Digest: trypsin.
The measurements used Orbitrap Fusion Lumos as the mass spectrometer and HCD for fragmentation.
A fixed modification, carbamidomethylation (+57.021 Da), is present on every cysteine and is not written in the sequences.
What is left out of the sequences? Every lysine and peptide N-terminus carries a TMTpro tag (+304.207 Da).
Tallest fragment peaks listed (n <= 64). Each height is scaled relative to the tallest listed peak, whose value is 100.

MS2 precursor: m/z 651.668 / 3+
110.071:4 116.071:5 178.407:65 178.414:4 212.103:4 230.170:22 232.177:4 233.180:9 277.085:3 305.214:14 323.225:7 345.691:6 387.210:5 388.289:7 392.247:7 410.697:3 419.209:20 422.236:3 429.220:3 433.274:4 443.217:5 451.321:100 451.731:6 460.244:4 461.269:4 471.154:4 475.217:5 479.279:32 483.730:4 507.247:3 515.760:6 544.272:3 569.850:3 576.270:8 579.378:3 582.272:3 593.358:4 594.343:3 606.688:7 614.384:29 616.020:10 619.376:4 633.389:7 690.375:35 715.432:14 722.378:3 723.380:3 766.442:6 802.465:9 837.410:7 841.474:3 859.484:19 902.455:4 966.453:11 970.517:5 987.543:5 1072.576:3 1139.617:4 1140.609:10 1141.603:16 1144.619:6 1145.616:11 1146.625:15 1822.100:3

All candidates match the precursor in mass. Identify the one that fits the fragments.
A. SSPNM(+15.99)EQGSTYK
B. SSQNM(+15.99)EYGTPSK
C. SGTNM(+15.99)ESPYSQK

SSPNM(+15.99)EQGSTYK (A). Matches (b and y ions) = 11 for A, 3 for B and 3 for C.

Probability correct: 0.99
Fragment annotation: 212.103 (internal PN), 277.085 (internal M(+15.99)E), 305.214 (whole tag), 392.247 (b1), 451.321 (y1), 461.269 (b2-H2O), 479.279 (b2), 614.384 (y2), 690.375 (b4), 715.432 (y3), 802.465 (y4), 837.410 (b5), 841.474 (y5-H2O), 859.484 (y5), 902.455 (b6-CH4SO), 966.453 (b6), 970.517 (y6-NH3), 987.543 (y6)